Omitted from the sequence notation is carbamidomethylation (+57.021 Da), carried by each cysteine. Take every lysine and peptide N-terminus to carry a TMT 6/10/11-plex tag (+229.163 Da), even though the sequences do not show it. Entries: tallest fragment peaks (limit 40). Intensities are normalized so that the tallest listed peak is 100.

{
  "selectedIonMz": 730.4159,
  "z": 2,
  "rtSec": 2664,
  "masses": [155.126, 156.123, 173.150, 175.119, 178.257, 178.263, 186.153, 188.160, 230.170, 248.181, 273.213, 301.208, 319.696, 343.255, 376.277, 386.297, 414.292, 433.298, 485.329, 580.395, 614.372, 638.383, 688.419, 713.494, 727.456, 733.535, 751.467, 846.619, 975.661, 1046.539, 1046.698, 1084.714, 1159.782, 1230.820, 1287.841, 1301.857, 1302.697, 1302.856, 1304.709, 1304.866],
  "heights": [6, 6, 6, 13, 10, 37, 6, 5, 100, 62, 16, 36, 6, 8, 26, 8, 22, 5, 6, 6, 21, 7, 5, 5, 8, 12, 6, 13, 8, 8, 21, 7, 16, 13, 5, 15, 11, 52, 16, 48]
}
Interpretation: AISHLVSGYQR
Reliability: very strong, 99%
Close rivals: none
PTMs: only the fixed ones
Formula: C62[13C]4H107N18[15N]O18
Mass error: +1.8 ppm
Cleavages seen: 5 of 10
Measured neutral mass: 1458.817 Da
Residues whose order the peaks leave open: S3-H4, V6-Q10
Assignments: 175.12 y1 +R, 1046.54 y9, 301.21 b1 +A, 414.29 b2 +I, 638.38 b4 +SH, 751.47 b5 +L, 273.21 a1, 386.30 a2, 230.17 tag ion

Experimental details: Organism(s): Cricetulus griseus. The proteins had been digested by trypsin. Instrument: Orbitrap Fusion Lumos (fragmentation by HCD).